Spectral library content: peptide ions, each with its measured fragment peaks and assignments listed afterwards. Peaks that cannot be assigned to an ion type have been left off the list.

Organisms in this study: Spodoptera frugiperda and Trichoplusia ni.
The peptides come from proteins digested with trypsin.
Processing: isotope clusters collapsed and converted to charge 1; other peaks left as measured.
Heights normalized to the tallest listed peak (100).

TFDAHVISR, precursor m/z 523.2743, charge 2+
120.0806/3 <imm(F)>
175.1184/5 <y1>
209.1029/2 <AH internal>
221.1286/55 <a2>
237.1344/2 <HV internal>
249.1247/9 <b2>
262.1501/8 <y2>
263.1035/7 <FD internal>
324.1290/2 <DAH internal>
364.1508/17 <b3>
375.2346/18 <y3>
423.1971/2 <DAHV internal>
435.1824/2 <b4>
474.3041/32 <y4>
514.2751/10 <prec-H2O^2>
514.7673/2 <prec-NH3^2>
544.2539/5 <a5>
572.2459/6 <b5>
611.3622/55 <y5>
682.3987/47 <y6>
797.4281/100 <y7>
944.4941/27 <y8>
Certainty: secure

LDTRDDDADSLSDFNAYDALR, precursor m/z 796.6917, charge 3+
120.0806/25 <imm(F)>
175.1188/23 <y1>
203.0661/7 <DS internal>
235.1105/4 <AY internal>
262.1175/5 <FN internal>
350.1363/5 <SDF internal>
359.2402/29 <y3>
474.2663/16 <y4>
509.2103/5 <b9^2>
543.7250/9 <b10-H2O^2>
552.7269/7 <b10^2>
637.3329/39 <y5>
708.3707/46 <y6>
822.4104/72 <y7>
831.3533/28 <b7>
902.3929/10 <b8>
969.4853/63 <y8>
1017.4163/59 <b9>
1084.5063/51 <y9>
1086.4303/53 <b10-H2O>
1104.4529/79 <b10>
1171.5413/100 <y10>
1419.5801/23 <b13>
Certainty: secure

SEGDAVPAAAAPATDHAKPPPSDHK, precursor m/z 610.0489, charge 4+
141.1025/6 <PA-CO internal>
169.0974/9 <PA internal>
189.0872/11 <a2>
217.0820/9 <b2>
240.1342/10 <PAA internal>
244.0935/6 <GDA internal>
266.1605/3 <y2-H2O>
284.1718/12 <y2>
311.1721/6 <PAAA internal>
382.2078/6 <PAAAA internal>
385.1722/3 <PATD internal>
389.1304/3 <b4>
389.2000/2 <y7^2>
442.1552/6 <b5-H2O>
460.1664/5 <b5>
522.2302/4 <PATDH internal>
531.2412/3 <a6>
541.2286/6 <b6-H2O>
557.2965/2 <y10^2>
559.2365/12 <b6>
583.2889/3 <y5>
593.2689/8 <PATDHA internal>
656.2878/4 <b7>
665.3309/3 <y12^2>
680.3318/6 <y6>
727.3265/12 <b8>
759.3799/6 <y7-H2O>
777.3901/45 <y7>
798.3661/18 <b9>
820.4088/9 <y16^2>
869.4051/8 <b10>
905.4850/7 <y8>
976.5316/2 <y9>
1113.5702/4 <y10>
1400.6937/4 <y13>
1479.7352/17 <y14-H2O>
1497.7461/100 <y14>
1550.7810/4 <y15-H2O>
1568.7822/21 <y15>
1692.8552/2 <y17-H2O>
1710.8618/20 <y17>
1781.8987/14 <y18>
1860.9280/3 <y19-H2O>
1878.9484/47 <y19>
Certainty: secure